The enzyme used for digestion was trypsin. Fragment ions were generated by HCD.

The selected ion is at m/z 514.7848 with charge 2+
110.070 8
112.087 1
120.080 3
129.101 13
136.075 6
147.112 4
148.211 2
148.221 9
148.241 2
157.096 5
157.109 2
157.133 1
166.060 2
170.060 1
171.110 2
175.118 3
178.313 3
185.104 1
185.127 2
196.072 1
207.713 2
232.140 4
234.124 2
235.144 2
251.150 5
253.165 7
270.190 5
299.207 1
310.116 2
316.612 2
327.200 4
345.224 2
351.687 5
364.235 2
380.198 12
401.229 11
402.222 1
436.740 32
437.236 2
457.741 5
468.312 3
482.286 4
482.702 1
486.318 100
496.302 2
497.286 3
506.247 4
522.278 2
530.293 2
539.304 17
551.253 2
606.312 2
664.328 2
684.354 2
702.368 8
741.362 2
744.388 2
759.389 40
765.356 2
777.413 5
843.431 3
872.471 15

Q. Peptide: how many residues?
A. The peptide has 10 residues.

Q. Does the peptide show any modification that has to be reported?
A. None to report.

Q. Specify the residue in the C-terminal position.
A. Arginine, i.e. R.

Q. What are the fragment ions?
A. 175.12 y(1) +R, 232.14 y(2) +G, 345.22 y(3) +I, 482.29 y(4) +H, 539.30 y(5) +G, 702.37 y(6) +Y, 351.69 y(6)++, 759.39 y(7) +G, 380.20 y(7)++, 872.47 y(8) +I, 436.74 y(8)++, 157.10 b(2) +GV, 327.20 b(4) +IG, 157.11 y(1)-H2O, 522.28 y(5)-NH3, 129.10 a(2), 299.21 a(4), 251.15 int HI, 110.07 immonium H, 112.09 immonium R-NH3, 136.08 immonium Y

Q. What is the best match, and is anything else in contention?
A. GVIGYGHIGR, probability 99%

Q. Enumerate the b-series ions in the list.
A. b2 and b4.

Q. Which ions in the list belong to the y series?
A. y1, y2, y3, y4, y5, y6, y7 and y8.